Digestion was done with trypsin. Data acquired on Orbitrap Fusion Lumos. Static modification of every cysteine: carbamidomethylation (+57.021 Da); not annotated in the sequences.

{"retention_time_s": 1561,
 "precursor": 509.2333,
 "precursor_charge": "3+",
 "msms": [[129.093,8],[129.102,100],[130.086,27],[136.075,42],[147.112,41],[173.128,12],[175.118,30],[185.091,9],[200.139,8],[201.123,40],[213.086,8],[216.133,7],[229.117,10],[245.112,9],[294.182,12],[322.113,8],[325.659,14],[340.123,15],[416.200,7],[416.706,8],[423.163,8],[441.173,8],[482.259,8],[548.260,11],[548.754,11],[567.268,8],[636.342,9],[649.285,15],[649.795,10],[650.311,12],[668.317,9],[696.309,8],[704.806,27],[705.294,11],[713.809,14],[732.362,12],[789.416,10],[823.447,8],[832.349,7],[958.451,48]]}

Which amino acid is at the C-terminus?
Lysine, i.e. K.

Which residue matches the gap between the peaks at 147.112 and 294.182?
Observed difference: 147.070. Matching residue: phenylalanine (F). Residue mass: 147.068.

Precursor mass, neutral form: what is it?
1524.678 Da, obtained as 3 × (m/z − 1.00728).

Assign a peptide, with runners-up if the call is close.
{"VESDHPEYSSTFK": 0.99}

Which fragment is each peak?
129.10 is y1-H2O; 130.09 is y1-NH3; 136.08 is immonium Y; 147.11 is y1; 201.12 is a2; 229.12 is b2; 294.18 is y2; 322.11 is internal-SDH-H2O; 340.12 is internal-SDH; 482.26 is y4; 548.26 is y9(2+); 649.29 is y11(2+); 704.81 is y12-H2O(2+); 705.29 is y12-NH3(2+); 713.81 is y12(2+); 732.36 is y6; 958.45 is y8

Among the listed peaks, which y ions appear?
y1, y2, y4, y6, y8, y9, y11 and y12.

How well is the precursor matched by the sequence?
+3.2 ppm, based on a calculated m/z of 509.2317.